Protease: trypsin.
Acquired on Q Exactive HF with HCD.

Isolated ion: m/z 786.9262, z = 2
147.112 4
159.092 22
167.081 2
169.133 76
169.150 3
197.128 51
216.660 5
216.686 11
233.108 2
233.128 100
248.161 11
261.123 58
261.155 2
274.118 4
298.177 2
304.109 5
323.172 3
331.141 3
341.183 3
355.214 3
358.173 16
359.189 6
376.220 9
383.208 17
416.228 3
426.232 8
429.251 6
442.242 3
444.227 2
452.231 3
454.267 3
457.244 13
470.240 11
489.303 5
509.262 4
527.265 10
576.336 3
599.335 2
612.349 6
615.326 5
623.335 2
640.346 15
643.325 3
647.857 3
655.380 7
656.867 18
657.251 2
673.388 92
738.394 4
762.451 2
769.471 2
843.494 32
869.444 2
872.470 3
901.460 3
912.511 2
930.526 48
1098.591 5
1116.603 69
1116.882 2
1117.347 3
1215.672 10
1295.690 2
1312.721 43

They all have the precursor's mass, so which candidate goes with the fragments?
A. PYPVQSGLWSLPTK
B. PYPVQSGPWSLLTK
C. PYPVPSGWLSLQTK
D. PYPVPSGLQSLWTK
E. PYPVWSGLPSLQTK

Answer: E
Compare the matched b and y ions: 10 for A, 10 for B, 13 for C, 10 for D and 17 for E.

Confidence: 99%
Marked peaks:
147.112 y1
248.161 y2
376.220 y3
489.303 y4
576.336 y5
673.388 y6
843.494 y8
930.526 y9
1116.603 y10
1215.672 y11
1312.721 y12
656.867 y12++
738.394 y13++
261.123 b2
358.173 b3
457.244 b4
643.325 b5
359.189 y3-NH3
655.380 y6-H2O
912.511 y9-H2O
1098.591 y10-H2O
599.335 y11-H2O++
1295.690 y12-NH3
647.857 y12-H2O++
233.128 a2
429.251 a4
615.326 a5
169.133 int. PV-CO
197.128 int. PV
274.118 int. WS
298.177 int. LPS
331.141 int. WSG
383.208 int. PVW
426.232 int. PSLQ
444.227 int. WSGL
470.240 int. PVWS
527.265 int. PVWSG
640.346 int. PVWSGL
159.092 W immonium